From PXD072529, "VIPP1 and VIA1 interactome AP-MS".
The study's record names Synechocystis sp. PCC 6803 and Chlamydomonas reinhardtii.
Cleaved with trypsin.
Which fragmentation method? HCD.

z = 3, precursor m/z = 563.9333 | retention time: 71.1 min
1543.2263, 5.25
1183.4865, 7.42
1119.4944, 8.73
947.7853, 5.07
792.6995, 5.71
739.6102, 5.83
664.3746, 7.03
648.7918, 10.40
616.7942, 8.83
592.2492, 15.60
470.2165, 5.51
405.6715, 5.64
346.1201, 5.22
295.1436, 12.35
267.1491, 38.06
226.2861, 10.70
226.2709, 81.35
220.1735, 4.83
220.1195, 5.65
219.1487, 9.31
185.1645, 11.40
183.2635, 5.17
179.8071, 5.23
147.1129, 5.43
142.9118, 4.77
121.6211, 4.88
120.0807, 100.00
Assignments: 147.1129 -> y1, 664.3746 -> y5, 470.2165 -> y7^2+, 1183.4865 -> y9, 592.2492 -> y9^2+, 648.7918 -> y10^2+, 295.1436 -> b2, 1119.4944 -> y9-64, 616.7942 -> y10-64^2+, 267.1491 -> a2, 120.0807 -> immonium F
First choice: FFVLDEC[Carbamidomethyl]DKM[Oxidation]LEK, probability 99%
PTMs: carbamidomethylation on C7 and oxidation on M10
Precursor mass error: -0.5 ppm
Backbone bonds with an ion: 6 of 12
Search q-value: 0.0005
Species: Chlamydomonas reinhardtii
Precursor neutral mass: 1688.778 Da